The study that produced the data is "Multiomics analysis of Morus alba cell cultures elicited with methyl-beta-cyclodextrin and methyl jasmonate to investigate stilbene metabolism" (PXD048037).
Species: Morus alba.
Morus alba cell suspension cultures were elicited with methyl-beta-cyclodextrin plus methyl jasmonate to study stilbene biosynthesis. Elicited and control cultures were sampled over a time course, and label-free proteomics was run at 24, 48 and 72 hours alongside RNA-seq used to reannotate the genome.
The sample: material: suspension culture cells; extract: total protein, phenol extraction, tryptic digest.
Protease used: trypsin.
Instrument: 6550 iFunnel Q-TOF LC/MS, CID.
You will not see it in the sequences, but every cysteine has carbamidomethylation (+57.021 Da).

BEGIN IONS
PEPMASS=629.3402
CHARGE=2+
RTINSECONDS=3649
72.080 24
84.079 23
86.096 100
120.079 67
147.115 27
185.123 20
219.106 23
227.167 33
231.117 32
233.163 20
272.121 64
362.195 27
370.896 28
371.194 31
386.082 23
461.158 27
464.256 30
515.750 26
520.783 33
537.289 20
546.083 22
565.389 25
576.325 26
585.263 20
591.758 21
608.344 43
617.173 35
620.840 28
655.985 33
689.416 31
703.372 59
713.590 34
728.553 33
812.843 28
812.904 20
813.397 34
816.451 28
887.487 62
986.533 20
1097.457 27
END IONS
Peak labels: 86.096 = immonium L/I, 272.121 = b3, 887.487 = y8, 703.372 = y6, 371.194 = b4, 816.451 = y7, 72.080 = immonium V, 537.289 = b6-18
Peptide candidates:
#1 GDVVAITNALER [90%]
Calculated mass: 1256.6725 Da; Backbone bonds with an ion: 4 of 11; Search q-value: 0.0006; From protein: Alpha-soluble NSF attachment protein (L484_012284, W9QCB6); Location: 228-239; Observed mass: 1256.666 Da